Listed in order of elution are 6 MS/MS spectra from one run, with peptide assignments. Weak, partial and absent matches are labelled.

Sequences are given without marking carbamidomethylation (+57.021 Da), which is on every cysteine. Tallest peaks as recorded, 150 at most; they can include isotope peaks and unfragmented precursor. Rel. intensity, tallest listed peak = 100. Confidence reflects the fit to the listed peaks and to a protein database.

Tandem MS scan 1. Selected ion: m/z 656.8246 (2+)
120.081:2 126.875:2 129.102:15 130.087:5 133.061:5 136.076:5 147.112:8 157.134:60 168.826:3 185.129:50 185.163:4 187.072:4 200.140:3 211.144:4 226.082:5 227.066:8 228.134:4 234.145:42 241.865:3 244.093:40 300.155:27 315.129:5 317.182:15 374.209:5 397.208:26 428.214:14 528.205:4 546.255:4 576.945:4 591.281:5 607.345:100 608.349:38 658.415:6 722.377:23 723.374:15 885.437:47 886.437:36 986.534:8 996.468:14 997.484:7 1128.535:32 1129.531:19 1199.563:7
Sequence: LADQYDPLYSK (99%)
Labelled peaks:
* 147.112 = y1
* 234.145 = y2
* 397.208 = y3
* 607.345 = y5
* 722.377 = y6
* 885.437 = y7
* 1199.563 = y10
* 185.129 = b2
* 300.155 = b3
* 428.214 = b4
* 591.281 = b5
* 129.102 = y1-H2O
* 130.087 = y1-NH3
* 996.468 = y8-NH3
* 157.134 = a2
* 187.072 = AD internal
* 211.144 = PL internal
* 244.093 = DQ internal
* 315.129 = ADQ internal
* 374.209 = PLY internal
* 136.076 = immonium Y
* 608.349 = y5 isotope
* 723.374 = y6 isotope
* 886.437 = y7 isotope

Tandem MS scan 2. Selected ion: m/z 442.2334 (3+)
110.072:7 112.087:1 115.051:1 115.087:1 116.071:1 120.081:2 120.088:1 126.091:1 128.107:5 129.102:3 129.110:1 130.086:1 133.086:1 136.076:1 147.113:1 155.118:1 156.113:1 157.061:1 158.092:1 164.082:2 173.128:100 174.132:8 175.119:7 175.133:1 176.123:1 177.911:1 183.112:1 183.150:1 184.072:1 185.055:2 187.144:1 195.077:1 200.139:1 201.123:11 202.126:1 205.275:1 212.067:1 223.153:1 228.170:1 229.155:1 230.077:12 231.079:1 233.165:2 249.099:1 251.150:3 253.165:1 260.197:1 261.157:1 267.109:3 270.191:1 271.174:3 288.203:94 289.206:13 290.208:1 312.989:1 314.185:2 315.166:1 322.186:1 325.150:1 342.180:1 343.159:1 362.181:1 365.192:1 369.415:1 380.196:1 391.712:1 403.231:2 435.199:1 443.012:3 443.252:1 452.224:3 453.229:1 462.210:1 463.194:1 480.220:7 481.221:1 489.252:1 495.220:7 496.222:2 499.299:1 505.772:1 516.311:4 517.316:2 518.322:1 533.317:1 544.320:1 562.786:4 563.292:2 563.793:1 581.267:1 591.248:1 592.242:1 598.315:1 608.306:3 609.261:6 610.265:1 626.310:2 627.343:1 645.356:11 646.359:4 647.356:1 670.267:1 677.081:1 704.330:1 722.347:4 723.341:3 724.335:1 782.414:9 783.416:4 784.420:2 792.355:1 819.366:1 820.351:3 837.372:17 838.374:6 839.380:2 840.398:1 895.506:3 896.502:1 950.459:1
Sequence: SLN[Deamidated]NLHELDLR (50%) / SLNN[Deamidated]LHELDLR (45%)
Same sequence; the site is what is uncertain.
Labelled peaks, assuming the first:
* 175.119 = y1
* 288.203 = y2
* 403.231 = y3
* 516.311 = y4
* 645.356 = y5
* 782.414 = y6
* 391.712 = y6++
* 895.506 = y7
* 562.786 = y9++
* 201.123 = b2
* 158.092 = y1-NH3
* 270.191 = y2-H2O
* 271.174 = y2-NH3
* 627.343 = y5-H2O
* 183.112 = b2-H2O
* 792.355 = b7-NH3
* 173.128 = a2
* 223.153 = LH-CO internal
* 230.077 = N[Deamidated]N internal
* 249.099 = HE-H2O internal
* 251.150 = LH internal
* 267.109 = HE internal
* 343.159 = LN[Deamidated]N internal
* 362.181 = LHE-H2O internal
* 365.192 = NLH internal
* 380.196 = LHE internal
* 480.220 = N[Deamidated]NLH internal
* 495.220 = HELD internal
* 110.072 = immonium H
* 112.087 = immonium R-NH3
* 174.132 = a2 isotope
* 175.133 = a2 2nd isotope
* 176.123 = y1 isotope
* 202.126 = b2 isotope
* 231.079 = N[Deamidated]N internal isotope
* 289.206 = y2 isotope
* 290.208 = y2 2nd isotope
* 481.221 = N[Deamidated]NLH internal isotope
* 496.222 = HELD internal isotope
* 517.316 = y4 isotope
* 518.322 = y4 2nd isotope
* 563.292 = y9++ isotope
* 563.793 = y9++ 2nd isotope
* 646.359 = y5 isotope
* 647.356 = y5 2nd isotope
* 783.416 = y6 isotope
* 784.420 = y6 2nd isotope
* 896.502 = y7 isotope

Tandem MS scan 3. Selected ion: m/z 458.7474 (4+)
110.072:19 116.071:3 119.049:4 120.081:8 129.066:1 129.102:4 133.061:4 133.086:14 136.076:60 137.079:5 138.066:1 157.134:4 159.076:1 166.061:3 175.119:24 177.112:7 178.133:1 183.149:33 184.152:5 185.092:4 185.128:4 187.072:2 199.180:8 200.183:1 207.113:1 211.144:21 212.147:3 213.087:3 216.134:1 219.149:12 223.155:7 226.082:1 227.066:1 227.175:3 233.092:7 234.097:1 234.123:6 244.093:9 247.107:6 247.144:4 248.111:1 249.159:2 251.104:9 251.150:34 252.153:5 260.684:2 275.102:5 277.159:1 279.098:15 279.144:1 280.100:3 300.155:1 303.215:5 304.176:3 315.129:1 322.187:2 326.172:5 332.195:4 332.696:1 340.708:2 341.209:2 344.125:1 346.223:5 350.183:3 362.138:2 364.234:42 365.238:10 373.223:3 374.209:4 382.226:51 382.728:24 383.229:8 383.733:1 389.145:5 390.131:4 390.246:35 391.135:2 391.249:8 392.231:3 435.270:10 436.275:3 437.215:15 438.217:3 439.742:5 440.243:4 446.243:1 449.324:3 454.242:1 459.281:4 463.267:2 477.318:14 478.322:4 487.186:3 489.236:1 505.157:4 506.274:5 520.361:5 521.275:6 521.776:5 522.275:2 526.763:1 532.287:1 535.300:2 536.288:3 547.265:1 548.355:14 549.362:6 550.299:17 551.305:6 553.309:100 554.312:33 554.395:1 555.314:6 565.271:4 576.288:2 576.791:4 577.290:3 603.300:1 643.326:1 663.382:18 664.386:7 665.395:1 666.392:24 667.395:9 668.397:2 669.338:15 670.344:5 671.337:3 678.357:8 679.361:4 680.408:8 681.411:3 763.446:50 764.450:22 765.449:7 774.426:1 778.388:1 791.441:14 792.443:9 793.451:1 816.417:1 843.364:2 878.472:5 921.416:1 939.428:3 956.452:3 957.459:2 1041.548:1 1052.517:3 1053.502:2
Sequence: ILHLADQYDPLYSKR (99%)
Labelled peaks:
* 175.119 = y1
* 303.215 = y2
* 390.246 = y3
* 553.309 = y4
* 277.159 = y4++
* 666.392 = y5
* 763.446 = y6
* 382.226 = y6++
* 878.472 = y7
* 439.742 = y7++
* 521.275 = y8++
* 227.175 = b2
* 364.234 = b3
* 477.318 = b4
* 548.355 = b5
* 663.382 = b6
* 332.195 = b6++
* 791.441 = b7
* 373.223 = y3-NH3
* 535.300 = y4-H2O
* 536.288 = y4-NH3
* 576.791 = y9-NH3++
* 346.223 = b3-H2O
* 199.180 = a2
* 449.324 = a4
* 520.361 = a5
* 454.242 = p-H2O++++
* 157.134 = LA-CO internal
* 159.076 = AD-CO internal
* 183.149 = PL-CO internal
* 185.092 = DP-CO internal
* 185.128 = LA internal
* 187.072 = AD internal
* 211.144 = PL internal
* 213.087 = DP internal
* 216.134 = SK internal
* 223.155 = LH-CO internal
* 233.092 = YS-H2O internal
* 244.093 = DQ internal
* 251.104 = YS internal
* 251.150 = LH internal
* 279.098 = YD internal
* 300.155 = LAD internal
* 315.129 = ADQ internal
* 322.187 = HLA internal
* 326.172 = DPL internal
* 374.209 = PLY internal
* 435.270 = LHLA internal
* 437.215 = HLAD internal
* 489.236 = YDPL internal
* 110.072 = immonium H
* 136.076 = immonium Y
* 137.079 = immonium Y isotope
* 184.152 = PL-CO internal isotope
* 200.183 = a2 isotope
* 212.147 = PL internal isotope
* 234.097 = YS-H2O internal isotope
* 252.153 = LH internal isotope
* 280.100 = YD internal isotope
* 332.696 = b6++ isotope
* 365.238 = b3 isotope
* 382.728 = y6++ isotope
* 383.229 = y6++ 2nd isotope
* 383.733 = y6++ 3rd isotope
* 391.249 = y3 isotope
* 436.275 = LHLA internal isotope
* 438.217 = HLAD internal isotope
* 440.243 = y7++ isotope
* 478.322 = b4 isotope
* 521.776 = y8++ isotope
* 522.275 = y8++ 2nd isotope
* 549.362 = b5 isotope
* 554.312 = y4 isotope
* 555.314 = y4 2nd isotope
* 577.290 = y9-NH3++ isotope
* 664.386 = b6 isotope
* 665.395 = b6 2nd isotope
* 667.395 = y5 isotope
* 668.397 = y5 2nd isotope
* 764.450 = y6 isotope
* 765.449 = y6 2nd isotope
* 792.443 = b7 isotope
* 793.451 = b7 2nd isotope

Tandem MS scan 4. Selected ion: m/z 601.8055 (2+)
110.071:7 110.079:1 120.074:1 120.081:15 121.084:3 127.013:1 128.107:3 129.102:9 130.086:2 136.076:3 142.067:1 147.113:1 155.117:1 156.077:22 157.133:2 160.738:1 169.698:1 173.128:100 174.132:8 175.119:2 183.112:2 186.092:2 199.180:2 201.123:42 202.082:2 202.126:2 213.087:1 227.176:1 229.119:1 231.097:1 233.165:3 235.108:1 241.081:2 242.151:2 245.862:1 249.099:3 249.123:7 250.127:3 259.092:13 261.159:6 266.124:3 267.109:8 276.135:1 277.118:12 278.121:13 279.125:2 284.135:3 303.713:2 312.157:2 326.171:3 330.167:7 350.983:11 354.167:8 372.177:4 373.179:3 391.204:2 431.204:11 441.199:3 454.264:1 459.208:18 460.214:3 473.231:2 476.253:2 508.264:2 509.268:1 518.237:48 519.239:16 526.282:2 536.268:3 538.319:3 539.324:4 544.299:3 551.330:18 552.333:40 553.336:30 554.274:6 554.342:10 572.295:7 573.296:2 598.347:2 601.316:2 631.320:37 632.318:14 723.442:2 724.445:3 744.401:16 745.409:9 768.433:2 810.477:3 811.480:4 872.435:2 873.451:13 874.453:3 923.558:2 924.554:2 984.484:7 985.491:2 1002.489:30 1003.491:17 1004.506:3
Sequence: SIEEILSFQH (99%)
Labelled peaks:
* 156.077 = y1
* 284.135 = y2
* 431.204 = y3
* 518.237 = y4
* 631.320 = y5
* 744.401 = y6
* 873.451 = y7
* 1002.489 = y8
* 201.123 = b2
* 330.167 = b3
* 459.208 = b4
* 572.295 = b5
* 266.124 = y2-H2O
* 267.109 = y2-NH3
* 984.484 = y8-H2O
* 183.112 = b2-H2O
* 312.157 = b3-H2O
* 441.199 = b4-H2O
* 173.128 = a2
* 544.299 = a5
* 199.180 = IL-CO internal
* 227.176 = IL internal
* 231.097 = EE-CO internal
* 235.108 = SF internal
* 241.081 = EE-H2O internal
* 259.092 = EE internal
* 276.135 = FQ internal
* 354.167 = IEE-H2O internal
* 372.177 = IEE internal
* 476.253 = LSFQ internal
* 110.071 = immonium H
* 120.081 = immonium F
* 121.084 = immonium F isotope
* 174.132 = a2 isotope
* 202.126 = b2 isotope
* 460.214 = b4 isotope
* 519.239 = y4 isotope
* 573.296 = b5 isotope
* 632.318 = y5 isotope
* 745.409 = y6 isotope
* 874.453 = y7 isotope
* 985.491 = y8-H2O isotope
* 1003.491 = y8 isotope

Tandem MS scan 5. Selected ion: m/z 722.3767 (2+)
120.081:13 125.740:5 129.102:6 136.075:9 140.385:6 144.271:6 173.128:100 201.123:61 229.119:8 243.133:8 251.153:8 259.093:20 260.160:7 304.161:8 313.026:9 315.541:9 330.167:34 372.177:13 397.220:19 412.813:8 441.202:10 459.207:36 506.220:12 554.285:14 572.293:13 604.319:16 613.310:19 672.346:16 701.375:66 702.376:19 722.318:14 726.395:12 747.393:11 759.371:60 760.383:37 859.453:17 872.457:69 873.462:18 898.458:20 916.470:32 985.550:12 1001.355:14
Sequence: TVEEIISFQHLQ (99%)
Labelled peaks:
* 260.160 = y2
* 397.220 = y3
* 672.346 = y5
* 759.371 = y6
* 872.457 = y7
* 985.550 = y8
* 201.123 = b2
* 330.167 = b3
* 459.207 = b4
* 572.293 = b5
* 243.133 = y2-NH3
* 613.310 = y10-H2O++
* 441.202 = b4-H2O
* 554.285 = b5-H2O
* 173.128 = a2
* 229.119 = VE internal
* 259.093 = EE internal
* 372.177 = EEI internal
* 120.081 = immonium F
* 873.462 = y7 isotope

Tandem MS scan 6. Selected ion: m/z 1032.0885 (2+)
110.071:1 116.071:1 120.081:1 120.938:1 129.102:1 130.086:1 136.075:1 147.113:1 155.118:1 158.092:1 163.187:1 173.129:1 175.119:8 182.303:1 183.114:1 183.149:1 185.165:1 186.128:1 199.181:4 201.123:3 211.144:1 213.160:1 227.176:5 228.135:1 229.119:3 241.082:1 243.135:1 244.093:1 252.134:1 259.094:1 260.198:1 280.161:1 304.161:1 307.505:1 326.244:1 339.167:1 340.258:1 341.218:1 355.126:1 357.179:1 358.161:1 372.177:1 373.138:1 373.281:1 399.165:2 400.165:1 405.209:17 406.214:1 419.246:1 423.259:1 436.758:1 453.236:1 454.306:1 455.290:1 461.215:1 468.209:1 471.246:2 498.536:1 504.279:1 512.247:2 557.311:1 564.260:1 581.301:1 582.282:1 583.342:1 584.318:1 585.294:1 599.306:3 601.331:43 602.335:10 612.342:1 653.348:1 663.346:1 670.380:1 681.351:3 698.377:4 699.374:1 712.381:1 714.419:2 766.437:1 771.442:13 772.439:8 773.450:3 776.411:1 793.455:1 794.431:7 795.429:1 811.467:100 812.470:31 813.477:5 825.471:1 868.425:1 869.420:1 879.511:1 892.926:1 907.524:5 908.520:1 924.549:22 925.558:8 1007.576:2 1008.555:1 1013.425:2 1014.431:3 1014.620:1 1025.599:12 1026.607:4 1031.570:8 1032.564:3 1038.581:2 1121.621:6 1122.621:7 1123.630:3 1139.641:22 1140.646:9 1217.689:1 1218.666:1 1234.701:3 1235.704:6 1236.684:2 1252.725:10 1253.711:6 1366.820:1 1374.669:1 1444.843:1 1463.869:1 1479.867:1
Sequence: LIVEENLLNTLPLPVTER (99%)
Labelled peaks:
* 175.119 = y1
* 304.161 = y2
* 405.209 = y3
* 504.279 = y4
* 601.331 = y5
* 714.419 = y6
* 1025.599 = y9
* 1479.867 = y13
* 227.176 = b2
* 326.244 = b3
* 455.290 = b4
* 584.318 = b5
* 698.377 = b6
* 811.467 = b7
* 924.549 = b8
* 1038.581 = b9
* 1139.641 = b10
* 1252.725 = b11
* 158.092 = y1-NH3
* 1007.576 = y9-H2O
* 1008.555 = y9-NH3
* 681.351 = b6-NH3
* 793.455 = b7-H2O
* 794.431 = b7-NH3
* 907.524 = b8-NH3
* 1121.621 = b10-H2O
* 1122.621 = b10-NH3
* 1234.701 = b11-H2O
* 1235.704 = b11-NH3
* 1444.843 = b13-H2O
* 199.181 = a2
* 670.380 = a6
* 173.129 = VT-CO internal
* 183.114 = VT-H2O internal
* 183.149 = LP-CO internal
* 185.165 = IV-CO internal
* 201.123 = VT internal
* 211.144 = LP internal
* 213.160 = IV internal
* 228.135 = NL internal
* 229.119 = VE internal
* 241.082 = EE-H2O internal
* 244.093 = EN internal
* 259.094 = EE internal
* 339.167 = ENL-H2O internal
* 341.218 = NLL internal
* 355.126 = EEN-H2O internal
* 357.179 = ENL internal
* 358.161 = VEE internal
* 373.138 = EEN internal
* 471.246 = IVEE internal
* 406.214 = y3 isotope
* 602.335 = y5 isotope
* 699.374 = b6 isotope
* 795.429 = b7-NH3 isotope
* 812.470 = b7 isotope
* 813.477 = b7 2nd isotope
* 908.520 = b8-NH3 isotope
* 925.558 = b8 isotope
* 1026.607 = y9 isotope
* 1123.630 = b10-NH3 isotope
* 1140.646 = b10 isotope

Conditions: The analysed material came from Homo sapiens. Fragmentation by HCD.